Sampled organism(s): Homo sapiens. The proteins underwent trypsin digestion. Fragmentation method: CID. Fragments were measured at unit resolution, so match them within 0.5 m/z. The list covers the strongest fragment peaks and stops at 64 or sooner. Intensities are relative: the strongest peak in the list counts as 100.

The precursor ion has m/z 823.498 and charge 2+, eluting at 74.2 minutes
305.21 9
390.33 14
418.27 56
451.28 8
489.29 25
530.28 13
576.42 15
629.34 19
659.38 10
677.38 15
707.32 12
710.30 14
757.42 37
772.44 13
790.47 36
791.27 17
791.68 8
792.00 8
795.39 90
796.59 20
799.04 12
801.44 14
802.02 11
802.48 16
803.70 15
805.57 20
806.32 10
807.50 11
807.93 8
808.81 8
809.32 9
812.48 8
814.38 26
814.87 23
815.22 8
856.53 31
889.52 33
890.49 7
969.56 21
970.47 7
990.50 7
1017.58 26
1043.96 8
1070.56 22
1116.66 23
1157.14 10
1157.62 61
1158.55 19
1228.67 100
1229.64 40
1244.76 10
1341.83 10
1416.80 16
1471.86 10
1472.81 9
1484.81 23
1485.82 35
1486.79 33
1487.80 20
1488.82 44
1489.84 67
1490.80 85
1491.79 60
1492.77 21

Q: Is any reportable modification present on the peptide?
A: Yes. Mods: a TMTpro tag on the N-terminus.

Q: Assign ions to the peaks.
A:
| m/z | ion |
|---|---|
| 530.28 | y4 |
| 629.34 | y5 |
| 757.42 | y6 |
| 856.53 | y7 |
| 969.56 | y8 |
| 1070.56 | y9 |
| 1157.62 | y10 |
| 1228.67 | y11 |
| 418.27 | b1 |
| 489.29 | b2 |
| 576.42 | b3 |
| 677.38 | b4 |
| 790.47 | b5 |
| 889.52 | b6 |
| 1017.58 | b7 |
| 1116.66 | b8 |
| 1244.76 | b9 |
| 1471.86 | b11 |
| 659.38 | b4-H2O |
| 772.44 | b5-H2O |
| 390.33 | a1 |
| 814.38 | p-H2O²⁺ |
| 791.27 | b5 iso1 |
| 890.49 | b6 iso1 |
| 970.47 | y8 iso1 |
| 1158.55 | y10 iso1 |
| 1229.64 | y11 iso1 |
| 1472.81 | b11 iso1 |

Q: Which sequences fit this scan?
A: [TMTpro]-LASTLVQVQQVR, 0.99